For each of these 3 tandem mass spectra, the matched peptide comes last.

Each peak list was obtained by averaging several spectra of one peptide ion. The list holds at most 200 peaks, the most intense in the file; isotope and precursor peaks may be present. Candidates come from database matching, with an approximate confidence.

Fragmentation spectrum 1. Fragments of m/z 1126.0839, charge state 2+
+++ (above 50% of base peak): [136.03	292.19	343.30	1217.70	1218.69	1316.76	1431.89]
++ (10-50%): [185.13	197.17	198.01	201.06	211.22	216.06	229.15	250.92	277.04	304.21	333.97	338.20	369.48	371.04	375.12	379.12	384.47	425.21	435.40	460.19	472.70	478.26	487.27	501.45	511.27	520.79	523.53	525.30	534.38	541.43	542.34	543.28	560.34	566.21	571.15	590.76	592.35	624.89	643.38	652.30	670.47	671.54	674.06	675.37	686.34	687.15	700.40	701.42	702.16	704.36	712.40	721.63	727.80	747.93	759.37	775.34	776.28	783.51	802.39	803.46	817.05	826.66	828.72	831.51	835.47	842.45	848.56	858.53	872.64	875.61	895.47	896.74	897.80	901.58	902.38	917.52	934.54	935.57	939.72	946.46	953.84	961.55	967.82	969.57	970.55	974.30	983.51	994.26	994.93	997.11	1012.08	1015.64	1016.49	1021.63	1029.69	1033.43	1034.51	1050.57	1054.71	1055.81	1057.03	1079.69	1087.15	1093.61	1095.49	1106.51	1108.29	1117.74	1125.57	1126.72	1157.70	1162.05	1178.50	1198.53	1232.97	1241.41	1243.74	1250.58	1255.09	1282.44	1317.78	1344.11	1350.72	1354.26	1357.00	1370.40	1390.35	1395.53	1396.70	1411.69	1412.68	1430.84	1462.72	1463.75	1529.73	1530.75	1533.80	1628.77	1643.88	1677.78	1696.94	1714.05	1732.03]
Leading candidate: EVYQSNVN[Deamidated]VYASLLQAQPVK, good, 95%
Molecular formula: C101H159N25O33
Stretches of unproven order: E1-V2, Y3-Q4, S5-V7, Q15-Q17, P18-K20
Fragment annotation: 136.03 is imm Y, 201.06 is a2, 211.22 is b2-H2O, 229.15 is b2, 343.30 is y3, 670.47 is y6, 671.54 is y6 M+1, 704.36 is b6-NH3, 783.51 is y7, 802.39 is b7-H2O, 896.74 is y8, 917.52 is b8-H2O, 935.57 is b8, 983.51 is y9, 1012.08 is y18++, 1034.51 is b9, 1054.71 is y10, 1217.70 is y11, 1218.69 is y11 M+1, 1250.58 is b11-H2O, 1316.76 is y12, 1317.78 is y12 M+1, 1431.89 is y13, 1732.03 is y16

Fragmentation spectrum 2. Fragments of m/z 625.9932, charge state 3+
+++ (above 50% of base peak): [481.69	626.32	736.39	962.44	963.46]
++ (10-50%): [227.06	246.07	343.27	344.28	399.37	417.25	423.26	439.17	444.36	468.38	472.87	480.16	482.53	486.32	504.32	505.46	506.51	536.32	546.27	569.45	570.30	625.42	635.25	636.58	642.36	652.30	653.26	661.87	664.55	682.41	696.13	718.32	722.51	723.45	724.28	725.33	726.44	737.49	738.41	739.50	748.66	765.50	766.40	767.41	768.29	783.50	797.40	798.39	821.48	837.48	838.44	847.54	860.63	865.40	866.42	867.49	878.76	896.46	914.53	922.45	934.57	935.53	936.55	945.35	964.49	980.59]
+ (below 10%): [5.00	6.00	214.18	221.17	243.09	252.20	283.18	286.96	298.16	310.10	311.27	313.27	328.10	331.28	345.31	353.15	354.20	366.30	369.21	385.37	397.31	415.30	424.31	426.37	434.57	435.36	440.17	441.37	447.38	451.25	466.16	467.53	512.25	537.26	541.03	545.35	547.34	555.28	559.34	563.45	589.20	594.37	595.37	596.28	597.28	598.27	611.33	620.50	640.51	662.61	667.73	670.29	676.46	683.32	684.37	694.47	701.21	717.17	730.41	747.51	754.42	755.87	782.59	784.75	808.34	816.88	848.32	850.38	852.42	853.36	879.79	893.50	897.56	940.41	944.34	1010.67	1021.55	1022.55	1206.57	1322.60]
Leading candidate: GYKL[Label:13C(6)]TLTMPETMSIER, firm, 99%
Molecular formula: C75[13C]6H136N20O26S2
Species: Escherichia coli
Stretches of unproven order: G1-Y2, K3-L4, I14-R16
Fragment annotation: 221.17 is b2, 331.28 is b3-H2O, 417.25 is y3, 451.25 is b4-NH3, 468.38 is b4, 472.87 is y8-H2O++, 481.69 is y8++, 486.32 is y4-H2O, 504.32 is y4, 505.46 is y4 M+1, 569.45 is b5, 635.25 is y5, 682.41 is b6, 683.32 is b6 M+1, 718.32 is y6-H2O, 730.41 is b13++, 736.39 is y6, 737.49 is y6 M+1, 765.50 is b7-H2O, 766.40 is b7-H2O M+1, 783.50 is b7, 865.40 is y7, 866.42 is y7 M+1, 914.53 is b8, 962.44 is y8, 963.46 is y8 M+1

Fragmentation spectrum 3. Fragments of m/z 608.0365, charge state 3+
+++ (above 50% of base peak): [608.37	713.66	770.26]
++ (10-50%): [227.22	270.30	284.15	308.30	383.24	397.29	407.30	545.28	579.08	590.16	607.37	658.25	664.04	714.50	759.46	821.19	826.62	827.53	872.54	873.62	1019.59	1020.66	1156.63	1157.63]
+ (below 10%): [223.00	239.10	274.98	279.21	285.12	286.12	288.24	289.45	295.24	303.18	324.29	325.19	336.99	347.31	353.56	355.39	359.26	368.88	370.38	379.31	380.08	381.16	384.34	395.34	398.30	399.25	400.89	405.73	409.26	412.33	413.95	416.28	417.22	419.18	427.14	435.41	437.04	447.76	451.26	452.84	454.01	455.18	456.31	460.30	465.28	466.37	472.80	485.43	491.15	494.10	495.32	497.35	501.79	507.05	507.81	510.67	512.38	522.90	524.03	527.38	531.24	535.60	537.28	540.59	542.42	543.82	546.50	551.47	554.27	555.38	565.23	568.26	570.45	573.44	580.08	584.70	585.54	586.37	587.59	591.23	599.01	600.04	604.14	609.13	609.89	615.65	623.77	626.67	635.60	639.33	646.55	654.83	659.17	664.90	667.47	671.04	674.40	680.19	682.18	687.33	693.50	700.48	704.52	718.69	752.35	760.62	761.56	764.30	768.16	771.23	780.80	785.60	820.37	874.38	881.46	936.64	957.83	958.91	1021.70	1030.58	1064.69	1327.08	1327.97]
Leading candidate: GILLVGIHFLTLELGAR, firm, 99%
Molecular formula: C86H144N22O21
Species: Escherichia coli
Stretches of unproven order: G1-I2, G15-R17
Fragment annotation: 284.15 is b3, 303.18 is y3, 379.31 is b4-H2O, 397.29 is b4, 416.28 is y4, 545.28 is y5, 579.08 is y10++, 635.60 is y11++, 639.33 is b12++, 658.25 is y6, 659.17 is y6 M+1, 664.04 is y12++, 713.66 is y13++, 759.46 is y7, 770.26 is y14++, 826.62 is y15++, 872.54 is y8, 873.62 is y8 M+1, 1019.59 is y9, 1020.66 is y9 M+1, 1156.63 is y10, 1157.63 is y10 M+1

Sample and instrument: Species of origin: Escherichia coli. Note that fragmentation was by HCD. Fragment masses are of low resolution, good to about 0.5 m/z.